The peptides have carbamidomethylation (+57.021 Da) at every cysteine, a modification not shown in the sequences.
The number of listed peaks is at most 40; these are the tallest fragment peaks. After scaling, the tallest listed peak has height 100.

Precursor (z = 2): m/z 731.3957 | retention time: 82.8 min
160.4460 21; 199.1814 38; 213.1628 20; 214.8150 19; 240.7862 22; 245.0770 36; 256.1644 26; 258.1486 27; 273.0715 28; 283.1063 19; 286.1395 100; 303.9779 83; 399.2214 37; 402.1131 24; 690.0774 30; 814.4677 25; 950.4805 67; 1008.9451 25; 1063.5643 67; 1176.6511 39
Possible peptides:
1. DGIIIYEDSPLVK, 90%
Mods: none | Chemical formula: C67H108N14O22 | Organism: Danio rerio | Observed mass: 1460.777 Da | Residues whose order the peaks leave open: D1-I3, Y6-K13
Ions assigned: 245.0770 is internal-ED, 286.1395 is b3, 399.2214 is b4, 950.4805 is y8, 1063.5643 is y9, 1176.6511 is y10

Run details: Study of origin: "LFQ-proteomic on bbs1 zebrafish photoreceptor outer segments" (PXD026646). Source organism: Danio rerio. Outer segments isolated from dissected retinae, sucrose gradient enrichment, iST kit digestion (trypsin), iRT spike-in; nanoLC C18 (M-Class) on Q Exactive HF-X, DDA top20 HCD, label-free quantification. Recorded for this sample: material: photoreceptor outer segments (retina); genotype: bbs1 knockout; time: adult, 5 months; extract: sucrose gradient enriched outer segments. Proteins were cut into peptides with trypsin. Note that fragmentation was by HCD.